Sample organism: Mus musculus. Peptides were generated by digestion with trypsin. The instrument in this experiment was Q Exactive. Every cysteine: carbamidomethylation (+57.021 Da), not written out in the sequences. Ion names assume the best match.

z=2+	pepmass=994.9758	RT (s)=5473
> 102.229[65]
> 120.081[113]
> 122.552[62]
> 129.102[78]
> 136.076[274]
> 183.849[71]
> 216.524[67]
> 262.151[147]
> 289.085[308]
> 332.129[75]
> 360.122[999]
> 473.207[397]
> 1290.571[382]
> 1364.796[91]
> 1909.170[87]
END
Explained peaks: 262.151 is y_2 | 1290.571 is y_11 | 289.085 is b_2 | 360.122 is b_3 | 473.207 is b_4 | 332.129 is a_3
Best candidate: (+42.01)-MDALIIPVTMEVPCDSR (fairly high)
Mods: acetylation on the N-terminus | Monoisotopic mass: 1987.9417 Da | Mass error: -2.3 ppm | Matched intensity: 72% | Backbone bonds with an ion: 5 of 16 | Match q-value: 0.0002 | Source protein: Calcium-activated potassium channel subunit alpha-1 (Kcnma1, Q08460) | Taxon: Mus musculus | Precursor neutral mass: 1987.937 Da